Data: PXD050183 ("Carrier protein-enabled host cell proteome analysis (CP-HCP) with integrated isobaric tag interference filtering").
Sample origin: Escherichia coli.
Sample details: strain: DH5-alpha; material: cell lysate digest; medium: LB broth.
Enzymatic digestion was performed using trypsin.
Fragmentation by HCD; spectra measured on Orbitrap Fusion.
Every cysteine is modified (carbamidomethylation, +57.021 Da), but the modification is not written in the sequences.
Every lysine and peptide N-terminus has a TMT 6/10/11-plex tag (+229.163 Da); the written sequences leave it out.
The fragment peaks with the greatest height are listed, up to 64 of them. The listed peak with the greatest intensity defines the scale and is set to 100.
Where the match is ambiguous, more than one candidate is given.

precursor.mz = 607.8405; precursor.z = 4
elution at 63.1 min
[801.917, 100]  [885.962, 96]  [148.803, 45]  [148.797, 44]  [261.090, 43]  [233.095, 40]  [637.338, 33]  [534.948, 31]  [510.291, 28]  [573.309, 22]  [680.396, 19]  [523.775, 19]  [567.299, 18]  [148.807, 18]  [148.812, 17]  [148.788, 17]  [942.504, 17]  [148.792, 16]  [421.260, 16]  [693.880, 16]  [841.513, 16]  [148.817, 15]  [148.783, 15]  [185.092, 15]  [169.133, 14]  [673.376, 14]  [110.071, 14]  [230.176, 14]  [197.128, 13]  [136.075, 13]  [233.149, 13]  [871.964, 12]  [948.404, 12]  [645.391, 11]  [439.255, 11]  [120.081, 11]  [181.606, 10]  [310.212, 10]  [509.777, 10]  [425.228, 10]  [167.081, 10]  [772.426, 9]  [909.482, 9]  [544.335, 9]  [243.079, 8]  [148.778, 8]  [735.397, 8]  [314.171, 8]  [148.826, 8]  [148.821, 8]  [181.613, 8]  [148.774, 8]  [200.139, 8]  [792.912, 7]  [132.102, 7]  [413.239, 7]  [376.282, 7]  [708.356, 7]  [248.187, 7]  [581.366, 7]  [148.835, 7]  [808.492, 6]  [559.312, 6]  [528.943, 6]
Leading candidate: YELHHHVQITDPAIVAAATL 99%
Mods: only the fixed ones | Formula: C108[13C]4H175N28[15N]O31 | Calculated mass: 2427.3113 Da | Mass error: +8.9 ppm | Share of listed intensity explained: 42% | Bond coverage: 13 of 19 | Measured neutral mass: 2427.333 Da | Termini: one end was not made by the enzyme
Annotated peaks:
b11++	801.917
b13++	885.962
b8++	637.338
b11+++	534.948
b7++	573.309
b6++	523.775
b12+++	567.299
b14++	942.504
b9++	693.880
H immonium	110.071
Y immonium	136.075
y2	233.149
y19++++	509.777
b8+++	425.228
b4	772.426
b5	909.482
b10-H2O++	735.397
b11-H2O++	792.912
y1	132.102
y9-H2O	808.492